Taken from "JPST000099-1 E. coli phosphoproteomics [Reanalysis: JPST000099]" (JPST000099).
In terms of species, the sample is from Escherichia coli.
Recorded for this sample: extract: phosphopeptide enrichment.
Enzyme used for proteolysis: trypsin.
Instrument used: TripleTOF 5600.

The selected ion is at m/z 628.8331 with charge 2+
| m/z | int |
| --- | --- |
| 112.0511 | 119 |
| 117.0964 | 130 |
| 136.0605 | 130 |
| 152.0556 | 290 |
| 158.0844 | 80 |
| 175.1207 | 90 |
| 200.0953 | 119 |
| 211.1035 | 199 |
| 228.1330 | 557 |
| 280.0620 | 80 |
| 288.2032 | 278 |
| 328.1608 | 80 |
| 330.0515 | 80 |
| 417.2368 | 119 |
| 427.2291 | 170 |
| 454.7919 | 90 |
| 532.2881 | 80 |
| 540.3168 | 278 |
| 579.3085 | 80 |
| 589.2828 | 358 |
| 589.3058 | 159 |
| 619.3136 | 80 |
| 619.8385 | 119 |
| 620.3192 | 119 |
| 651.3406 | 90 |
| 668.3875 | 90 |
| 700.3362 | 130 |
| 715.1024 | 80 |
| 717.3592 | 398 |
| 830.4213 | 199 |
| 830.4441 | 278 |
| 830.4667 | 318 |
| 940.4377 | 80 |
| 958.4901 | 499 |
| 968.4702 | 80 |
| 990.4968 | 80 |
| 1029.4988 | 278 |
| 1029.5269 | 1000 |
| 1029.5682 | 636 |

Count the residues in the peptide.
The peptide is 11 residues long.

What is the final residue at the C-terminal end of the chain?
R, that is, arginine.

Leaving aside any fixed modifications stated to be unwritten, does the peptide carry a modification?
No, none.

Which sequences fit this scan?
VQAQIQGDEIR
ID confidence: secure

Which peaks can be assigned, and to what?
- 175.12: y1
- 288.20: y2
- 589.28: y5
- 717.36: y6
- 830.44: y7
- 958.49: y8
- 1029.53: y9
- 579.31: y10++
- 228.13: b2
- 427.23: b4
- 540.32: b5
- 700.34: y6-NH3
- 211.10: b2-NH3
- 651.34: b6-NH3
- 619.84: prec-H2O++
- 620.32: prec-NH3++
- 328.16: int(QAQ)

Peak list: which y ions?
y1, y2, y5, y6, y7, y8, y9 and y10.

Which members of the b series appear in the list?
b2, b4 and b5.